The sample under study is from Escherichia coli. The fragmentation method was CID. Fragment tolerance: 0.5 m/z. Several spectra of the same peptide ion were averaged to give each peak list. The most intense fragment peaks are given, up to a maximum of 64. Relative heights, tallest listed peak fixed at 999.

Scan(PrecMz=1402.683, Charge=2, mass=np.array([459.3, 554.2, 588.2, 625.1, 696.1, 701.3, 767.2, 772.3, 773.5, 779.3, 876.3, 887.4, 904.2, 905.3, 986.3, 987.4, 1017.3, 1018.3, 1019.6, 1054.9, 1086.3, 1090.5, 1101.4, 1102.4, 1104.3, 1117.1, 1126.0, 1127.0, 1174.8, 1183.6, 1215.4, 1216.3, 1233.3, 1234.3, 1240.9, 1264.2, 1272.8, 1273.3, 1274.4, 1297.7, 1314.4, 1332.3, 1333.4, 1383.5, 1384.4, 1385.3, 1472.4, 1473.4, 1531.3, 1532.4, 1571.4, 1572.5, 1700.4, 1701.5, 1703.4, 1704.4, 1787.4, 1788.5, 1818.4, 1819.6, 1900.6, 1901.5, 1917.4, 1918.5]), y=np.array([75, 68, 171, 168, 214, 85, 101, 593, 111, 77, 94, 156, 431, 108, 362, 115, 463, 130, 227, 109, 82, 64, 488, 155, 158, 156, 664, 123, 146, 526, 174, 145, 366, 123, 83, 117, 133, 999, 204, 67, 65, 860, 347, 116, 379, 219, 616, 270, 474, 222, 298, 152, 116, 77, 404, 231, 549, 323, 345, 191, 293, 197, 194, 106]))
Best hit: Q[Gln->pyro-Glu]VIDDAAAHLSEVAQGDDVDAIEQAIK
Confidence: very high
Modified residues: cyclisation to pyroglutamate on Q1
Chemical formula: C119H190N32O46
Cleavages seen: 19 of 26
Protein match: Chaperone protein HscA (hscA, P0A6Z1)
Residues: 560-586
Residues the ladder does not order: Q1-V2, A14-Q15, G16-D17, A21-I22, E23-A25, I26-K27
Annotation: 554.2 [b5]; 588.2 [y5]; 625.1 [b6]; 696.1 [b7]; 701.3 [y6 or y13(2+)]; 767.2 [b8]; 772.3 [y7]; 876.3 [a9]; 887.4 [y8]; 904.2 [b9]; 905.3 [b9+i]; 986.3 [y9]; 987.4 [y9+i]; 1017.3 [b10]; 1018.3 [b10+i]; 1019.6 [y19(2+)]; 1054.9 [y20(2+)]; 1086.3 [b11-H2O]; 1090.5 [y21(2+)]; 1101.4 [y10]; 1102.4 [y10+i]; 1104.3 [b11]; 1126.0 [y22(2+)]; 1183.6 [y23(2+)]; 1215.4 [b12-H2O]; 1233.3 [b12]; 1234.3 [b12+i]; 1240.9 [y24(2+)]; 1272.8 [b25(2+)]; 1273.3 [y12]; 1274.4 [y12+i]; 1297.7 [y25(2+)]; 1314.4 [b13-H2O]; 1332.3 [b13]; 1333.4 [b13+i]; 1472.4 [y14]; 1473.4 [y14+i]; 1531.3 [b15]; 1532.4 [b15+i]; 1571.4 [y15 or b16-NH3]; 1700.4 [y16]; 1701.5 [y16+i]; 1703.4 [b17]; 1704.4 [b17+i]; 1787.4 [y17]; 1788.5 [y17+i]; 1818.4 [b18]; 1819.6 [b18+i]; 1900.6 [y18]; 1901.5 [y18+i]; 1917.4 [b19]; 1918.5 [b19+i]